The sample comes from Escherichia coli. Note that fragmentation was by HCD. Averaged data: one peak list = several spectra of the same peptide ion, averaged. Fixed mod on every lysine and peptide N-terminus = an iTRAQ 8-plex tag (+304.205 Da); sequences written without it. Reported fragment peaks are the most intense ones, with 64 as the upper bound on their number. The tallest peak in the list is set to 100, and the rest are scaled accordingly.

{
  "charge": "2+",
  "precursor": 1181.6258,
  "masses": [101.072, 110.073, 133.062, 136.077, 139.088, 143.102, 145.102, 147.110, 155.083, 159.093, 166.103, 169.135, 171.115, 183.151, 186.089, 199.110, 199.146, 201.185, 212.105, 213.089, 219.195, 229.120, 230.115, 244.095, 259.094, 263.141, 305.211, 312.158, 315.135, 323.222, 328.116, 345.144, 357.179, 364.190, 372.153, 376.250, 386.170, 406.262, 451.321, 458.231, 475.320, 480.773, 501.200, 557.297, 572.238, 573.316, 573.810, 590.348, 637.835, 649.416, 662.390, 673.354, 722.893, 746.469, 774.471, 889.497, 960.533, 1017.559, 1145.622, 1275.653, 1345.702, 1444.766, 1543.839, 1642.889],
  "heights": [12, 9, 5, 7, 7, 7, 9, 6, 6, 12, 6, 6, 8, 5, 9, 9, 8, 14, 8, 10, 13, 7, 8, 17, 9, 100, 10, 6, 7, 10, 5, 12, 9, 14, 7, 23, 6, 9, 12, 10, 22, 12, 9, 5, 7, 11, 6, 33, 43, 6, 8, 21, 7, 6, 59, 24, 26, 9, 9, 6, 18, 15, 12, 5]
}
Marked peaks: y2 at 263.141 | y3 at 364.190 | b1 at 376.250 | b2 at 475.320 | b3 at 590.348 | b5 at 774.471 | b6 at 889.497 | b7 at 960.533 | b8 at 1017.559 | b9 at 1145.622 | b11 at 1345.702 | b12 at 1444.766 | b13 at 1543.839 | b14 at 1642.889 | a5 at 746.469 | int(AV) at 171.115 | int(GQ) at 186.089 | int(TP) at 199.110 | int(VV) at 199.146 | int(QT-H2O) at 212.105 | int(IN(deam)) at 229.120 | int(QT) at 230.115 | int(DQ) at 244.095 | int(GQE) at 315.135 | int(DQT) at 345.144 | int(LDQ) at 357.179 | int(N(deam)AGQ) at 372.153 | int(AGQE) at 386.170 | int(LDQT) at 458.231 | imm Q at 101.072 | cleaved tag at 305.211
Potential peptides:
- AVDAIN(deam)AGQEAVVVLDQTPF: 99%
Formula: C98[13C]7H168N25[15N]O35
Explained intensity: 63%
Backbone bonds with an ion: 14 of 19